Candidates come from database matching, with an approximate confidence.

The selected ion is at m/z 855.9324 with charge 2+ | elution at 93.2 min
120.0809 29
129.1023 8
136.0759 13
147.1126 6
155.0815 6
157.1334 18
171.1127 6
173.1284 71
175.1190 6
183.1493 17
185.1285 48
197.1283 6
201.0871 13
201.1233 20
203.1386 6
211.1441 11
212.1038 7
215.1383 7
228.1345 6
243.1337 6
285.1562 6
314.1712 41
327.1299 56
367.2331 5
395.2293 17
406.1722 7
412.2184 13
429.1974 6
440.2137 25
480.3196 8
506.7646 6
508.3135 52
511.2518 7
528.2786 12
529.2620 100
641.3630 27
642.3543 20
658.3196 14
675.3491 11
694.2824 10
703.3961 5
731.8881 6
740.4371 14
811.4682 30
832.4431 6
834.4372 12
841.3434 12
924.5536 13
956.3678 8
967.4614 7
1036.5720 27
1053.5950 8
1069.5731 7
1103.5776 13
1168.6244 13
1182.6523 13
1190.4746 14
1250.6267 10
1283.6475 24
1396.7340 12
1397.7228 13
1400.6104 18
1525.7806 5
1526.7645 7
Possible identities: {"IAEFFGDVEGIESVAK": "fairly high"}
PTMs: none
Precursor mass error: -0.6 ppm
Intensity explained: 18%
Precursor neutral mass: 1709.850 Da
Peaks accounted for:
  185.1285 b2
  314.1712 b3
  120.0809 immonium F
  201.1233 y2-NH3
  157.1334 a2
  1250.6267 y12
  129.1023 y1-H2O
  832.4431 y8
  147.1126 y1
  703.3961 y7

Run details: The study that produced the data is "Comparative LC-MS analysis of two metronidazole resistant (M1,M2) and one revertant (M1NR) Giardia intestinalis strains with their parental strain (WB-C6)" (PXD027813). This one is from Giardia lamblia ATCC 50803. Sample conditions: material: trophozoite cells; medium: TYI-S-33; strain: WB-C6; genotype: parental, metronidazole sensitive. The peptides come from proteins digested with trypsin. Instrument: Q Exactive Plus (fragmentation by HCD).